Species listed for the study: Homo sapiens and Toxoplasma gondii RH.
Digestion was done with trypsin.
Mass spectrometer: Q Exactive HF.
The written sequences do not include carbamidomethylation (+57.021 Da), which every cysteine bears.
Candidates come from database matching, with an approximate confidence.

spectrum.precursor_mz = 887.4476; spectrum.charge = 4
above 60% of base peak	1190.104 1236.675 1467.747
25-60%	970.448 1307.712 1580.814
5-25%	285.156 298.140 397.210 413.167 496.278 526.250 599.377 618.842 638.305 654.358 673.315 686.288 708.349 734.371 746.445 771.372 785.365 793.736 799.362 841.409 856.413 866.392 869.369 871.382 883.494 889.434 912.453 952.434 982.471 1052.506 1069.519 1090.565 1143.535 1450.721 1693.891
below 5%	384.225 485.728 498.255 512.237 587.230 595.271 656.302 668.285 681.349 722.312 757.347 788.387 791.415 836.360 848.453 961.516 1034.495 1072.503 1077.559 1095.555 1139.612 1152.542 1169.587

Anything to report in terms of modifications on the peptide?
The answer is no.

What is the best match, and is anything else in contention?
VNAVSSDPAEVVPEADLCLICAPANAHFPLLEK
Est. probability: 99%

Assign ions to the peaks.
- y5, 599.377
- y6 +F, 746.445
- y7 +H, 883.494
- y10 +ANA, 1139.612
- y11 +P, 1236.675
- y11 2+, 618.842
- y12 +A, 1307.712
- y12 2+, 654.358
- y13 +C, 1467.747
- y13 2+, 734.371
- y14 +I, 1580.814
- y15 +L, 1693.891
- y21 2+, 1190.104
- y21 3+, 793.736
- b3 +VNA, 285.156
- b4 +V, 384.225
- b7 +SSD, 673.315
- b9 +PA, 841.409
- b10 +E, 970.448
- b11 +V, 1069.519
- y13-NH3, 1450.721
- b10-H2O, 952.434
- internal PAE, 298.140
- internal PAEV, 397.210
- internal DPAE, 413.167
- internal PAEVV, 496.278
- internal PEADL, 526.250
- internal PANAHF, 638.305

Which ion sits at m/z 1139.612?
That's y10 at m/z 1139.612, in other words the last 10 residues (ANAHFPLLEK), charge 1+.

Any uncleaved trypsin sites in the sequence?
There are none.

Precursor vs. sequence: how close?
Calculated m/z 887.4456 implies an error of +2.2 ppm.

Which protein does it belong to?
NAD/NADP octopine/nopaline dehydrogenase, alpha-helical domain-containing protein (BN1205_083830, V4ZJ48, Toxoplasma gondii), residues 80 to 112.